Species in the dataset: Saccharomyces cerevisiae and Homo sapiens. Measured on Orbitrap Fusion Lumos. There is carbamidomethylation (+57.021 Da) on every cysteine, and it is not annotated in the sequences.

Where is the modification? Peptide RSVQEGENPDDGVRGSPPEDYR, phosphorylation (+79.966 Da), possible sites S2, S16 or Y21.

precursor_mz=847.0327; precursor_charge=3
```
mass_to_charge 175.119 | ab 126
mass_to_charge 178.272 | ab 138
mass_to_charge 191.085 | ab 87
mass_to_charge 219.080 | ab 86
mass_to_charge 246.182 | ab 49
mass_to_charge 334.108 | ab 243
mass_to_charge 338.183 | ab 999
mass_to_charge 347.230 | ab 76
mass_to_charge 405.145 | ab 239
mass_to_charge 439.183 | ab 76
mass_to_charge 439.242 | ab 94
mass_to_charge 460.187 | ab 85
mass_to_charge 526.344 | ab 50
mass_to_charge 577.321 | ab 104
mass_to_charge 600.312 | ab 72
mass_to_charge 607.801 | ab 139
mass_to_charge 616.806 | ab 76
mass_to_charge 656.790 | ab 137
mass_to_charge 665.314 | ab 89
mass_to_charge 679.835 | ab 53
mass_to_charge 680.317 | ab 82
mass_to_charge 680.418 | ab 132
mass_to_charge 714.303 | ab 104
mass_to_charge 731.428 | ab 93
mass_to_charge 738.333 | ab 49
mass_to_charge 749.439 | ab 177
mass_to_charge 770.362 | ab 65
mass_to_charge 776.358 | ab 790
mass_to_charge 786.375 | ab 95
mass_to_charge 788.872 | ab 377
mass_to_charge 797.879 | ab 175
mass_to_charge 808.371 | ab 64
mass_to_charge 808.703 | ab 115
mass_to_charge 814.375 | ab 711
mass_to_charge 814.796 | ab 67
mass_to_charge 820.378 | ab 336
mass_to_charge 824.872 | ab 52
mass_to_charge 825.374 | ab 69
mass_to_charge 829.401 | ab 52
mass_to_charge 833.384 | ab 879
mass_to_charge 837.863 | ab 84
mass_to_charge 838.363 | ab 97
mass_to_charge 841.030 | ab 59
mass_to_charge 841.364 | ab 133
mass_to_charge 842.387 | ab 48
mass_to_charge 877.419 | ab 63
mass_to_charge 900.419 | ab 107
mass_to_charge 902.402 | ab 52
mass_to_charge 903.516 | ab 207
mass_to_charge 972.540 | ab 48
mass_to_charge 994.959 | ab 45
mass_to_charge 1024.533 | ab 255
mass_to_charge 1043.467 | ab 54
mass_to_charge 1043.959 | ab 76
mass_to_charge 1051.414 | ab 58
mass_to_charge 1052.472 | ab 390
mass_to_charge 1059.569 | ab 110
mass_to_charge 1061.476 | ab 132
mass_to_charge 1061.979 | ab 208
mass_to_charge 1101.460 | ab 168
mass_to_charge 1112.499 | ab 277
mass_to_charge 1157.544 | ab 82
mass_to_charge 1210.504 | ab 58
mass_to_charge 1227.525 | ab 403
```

Take y2 at 338.183, y6 at 776.358 and b20++ at 1101.460: this evidence fits S16 and not Y21. The signal assigned to y11++ at 656.790, b10 at 1112.499 and b11 at 1227.525 is compatible with S16 and not with S2. The site of modification is S16; the peptide is RSVQEGENPDDGVRGS[+79.9663]PPEDYR.

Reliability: 0.99
Peak assignments: 175.119 y1; 338.183 y2; 776.358 y6; 656.790 y11++; 714.303 y12++; 600.312 b5; 786.375 b7; 900.419 b8; 1112.499 b10; 1227.525 b11; 770.362 b14++; 1101.460 b20++; 902.402 y8-H3PO4; 607.801 y11-H3PO4++; 665.314 y12-H3PO4++; 1210.504 b11-NH3; 833.384 b16-H3PO4++; 994.959 b19-H3PO4++; 1052.472 b20-H3PO4++; 814.375 precursor-H3PO4+++; 841.030 precursor-H2O+++; 841.364 precursor-NH3+++; 439.183 PPED internal